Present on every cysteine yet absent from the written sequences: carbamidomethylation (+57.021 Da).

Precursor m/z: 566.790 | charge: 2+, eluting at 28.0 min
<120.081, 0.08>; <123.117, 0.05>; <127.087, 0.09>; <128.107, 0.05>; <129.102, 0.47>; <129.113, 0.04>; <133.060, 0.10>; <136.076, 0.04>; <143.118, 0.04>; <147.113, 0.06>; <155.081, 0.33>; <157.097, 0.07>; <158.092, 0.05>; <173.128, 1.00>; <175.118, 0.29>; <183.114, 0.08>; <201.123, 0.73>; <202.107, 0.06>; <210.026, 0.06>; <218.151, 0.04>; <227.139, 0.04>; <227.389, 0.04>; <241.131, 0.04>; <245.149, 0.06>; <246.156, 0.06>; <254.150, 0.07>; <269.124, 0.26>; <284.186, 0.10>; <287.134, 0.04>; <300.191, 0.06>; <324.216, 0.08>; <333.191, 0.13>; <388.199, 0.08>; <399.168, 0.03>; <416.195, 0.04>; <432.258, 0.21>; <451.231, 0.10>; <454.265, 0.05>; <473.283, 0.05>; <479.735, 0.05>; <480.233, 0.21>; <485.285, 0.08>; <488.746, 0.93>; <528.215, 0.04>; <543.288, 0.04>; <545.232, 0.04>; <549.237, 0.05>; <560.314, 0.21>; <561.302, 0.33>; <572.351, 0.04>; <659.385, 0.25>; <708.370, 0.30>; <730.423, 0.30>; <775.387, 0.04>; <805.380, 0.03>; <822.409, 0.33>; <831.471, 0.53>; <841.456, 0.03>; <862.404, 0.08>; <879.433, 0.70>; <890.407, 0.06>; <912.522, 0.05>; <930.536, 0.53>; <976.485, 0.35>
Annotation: 120.08 Imm-F, 127.09 internal PG-28, 129.10 a2, 129.11 Imm-R, 155.08 internal PG, 157.10 b2, 158.09 y1-17, 175.12 y1, 246.16 y2, 254.15 b3, 269.12 internal PGN, 333.19 y3, 416.20 internal PGNF, 432.26 y4, 479.74 y9-18(2+), 480.23 y9-17(2+), 488.75 y9(2+), 543.29 y5-18, 545.23 internal PGNFE, 561.30 y5, 708.37 y6, 805.38 y7-17, 822.41 y7, 862.40 y8-17, 879.43 y8, 976.49 y9
Plausible peptides:
1. GVPGNFEVSAR [firm]
Mods: none; Chemical formula: C49H77N15O16; Calculated mass: 1131.5673 Da; Share of listed intensity explained: 51%; Bonds covered: 9 of 10; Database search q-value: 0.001; Precursor neutral mass: 1131.565 Da; Termini: one end was not made by the enzyme; Stretches of unproven order: G1-V2

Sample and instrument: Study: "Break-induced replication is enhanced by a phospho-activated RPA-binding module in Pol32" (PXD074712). The study's record names Escherichia coli and Saccharomyces cerevisiae. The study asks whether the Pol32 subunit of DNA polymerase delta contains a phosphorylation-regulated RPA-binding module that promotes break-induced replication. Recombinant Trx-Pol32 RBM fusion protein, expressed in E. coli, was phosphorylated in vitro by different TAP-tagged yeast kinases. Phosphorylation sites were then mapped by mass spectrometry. The sample: material: recombinant Trx-Pol32 RBM (aa 248-264) fusion protein expressed in E. coli; treatment: in vitro kinase reaction with TAP-tagged Cka2. enzyme=trypsin. Spectra were recorded on Orbitrap Exploris 480 using HCD fragmentation.